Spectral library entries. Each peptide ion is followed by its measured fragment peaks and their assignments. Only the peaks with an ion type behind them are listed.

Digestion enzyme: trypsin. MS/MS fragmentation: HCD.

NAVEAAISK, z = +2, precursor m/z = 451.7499
72.082  35 immonium V; 84.045  7 immonium E-H2O; 84.082  7 immonium K-NH3; 86.097  100 immonium L/I; 87.056  11 a1; 102.055  4 immonium E; 129.103  16 y1-H2O; 130.087  4 y1-NH3; 143.118  7 int. AV-CO; 147.113  9 y1;
158.093  36 a2; 171.113  3 int. AV; 186.088  21 b2; 201.124  8 y4-NH3++; 216.135  3 y2-H2O; 229.119  4 int. VE; 234.145  15 y2; 268.129  3 b3-NH3; 272.125  6 int. EAA; 285.156  5 b3;
347.229  6 y3; 371.193  5 int. AVEA; 418.266  5 y4; 489.304  7 y5; 600.339  3 y6-H2O; 618.348  16 y6; 717.415  10 y7
How sure: 99%

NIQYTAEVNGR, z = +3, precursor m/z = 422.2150
101.071  34 immonium Q; 102.055  77 immonium E; 136.076  100 immonium Y; 158.092  25 y1-NH3; 175.119  77 y1; 200.140  83 a2; 228.135  55 b2; 232.141  20 y2; 329.156  30 y3-NH3; 346.183  80 y3;
356.193  30 b3; 445.252  86 y4; 556.284  17 y5-H2O; 567.288  29 y10-NH3++; 574.294  60 y5; 645.329  28 y6; 746.381  13 y7
How sure: 99%

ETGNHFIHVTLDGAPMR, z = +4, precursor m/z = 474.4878
158.093  5 y1-NH3; 175.119  36 y1; 187.144  5 int. TL-CO; 201.106  6 int. PM-CO; 201.124  7 int. VT; 202.110  30 y3++; 215.139  4 int. TL; 229.099  3 int. PM; 229.120  4 int. LD; 237.135  3 int. HV;
289.133  9 y2-NH3; 306.160  30 y2; 338.183  3 int. HVT; 385.203  4 y3-H2O; 386.186  11 y3-NH3; 398.220  3 int. HFI; 403.213  100 y3; 459.715  28 b8-H2O++; 468.721  11 b8++; 509.250  8 b9-H2O++;
518.257  3 b9++; 521.210  8 b5-H2O; 531.270  12 y5; 559.774  20 b10-H2O++; 568.780  5 b10++; 646.296  6 y6; 668.277  12 b6-H2O; 673.830  7 b12-H2O++; 674.331  7 b12-H2O++ iso1; 702.838  7 b13-NH3++;
781.363  15 b7-H2O; 799.375  4 b7; 918.421  10 b8-H2O; 936.432  4 b8
How sure: 99%

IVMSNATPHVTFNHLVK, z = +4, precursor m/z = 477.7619
147.113  30 y1; 185.165  100 a2; 213.160  32 b2; 246.182  13 y2; 273.120  17 int. SNA; 547.810  27 y9++; 596.339  39 y10++; 782.915  19 y14++; 858.485  31 y7; 957.553  22 y8;
1191.670  29 y10
How sure: 99%

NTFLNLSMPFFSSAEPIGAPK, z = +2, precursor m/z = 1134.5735
171.113  6 int. IG; 183.149  5 int. PI-CO; 198.087  8 b2-H2O; 211.144  6 int. PI; 216.098  26 b2; 228.134  12 int. LN; 244.166  20 y2; 245.130  10 int. PF; 261.158  8 int. FL; 268.167  8 int. PIG;
339.204  18 int. PIGA; 345.156  20 b3-H2O; 363.166  29 b3; 372.225  23 y4; 375.203  12 int. FLN; 476.248  24 b4; 582.361  77 y6; 686.351  14 b6-NH3; 703.387  15 b6; 711.408  11 y7;
772.405  14 b7-H2O; 869.476  16 y9; 904.439  10 b8-NH3; 956.509  14 y10; 1347.693  100 y13; 1478.738  23 y14; 1565.770  28 y15; 1566.775  33 y15 iso1; 1678.866  17 y16; 1792.885  14 y17
How sure: 99%

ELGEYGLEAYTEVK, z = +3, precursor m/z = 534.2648
129.102  15 y1-H2O; 130.087  11 y1-NH3; 136.076  100 immonium Y; 147.113  17 y1; 215.139  27 a2; 225.124  9 b2-H2O; 243.134  14 b2; 246.182  14 y2; 300.154  6 b3; 350.135  8 int. GEY;
357.214  7 y3-H2O; 411.189  8 b4-H2O; 476.273  17 y4; 631.274  7 b6-H2O; 639.336  19 y5; 649.283  6 b6; 710.372  19 y6; 821.409  7 y7-H2O; 839.414  13 y7; 935.480  7 y8-NH3
How sure: 99%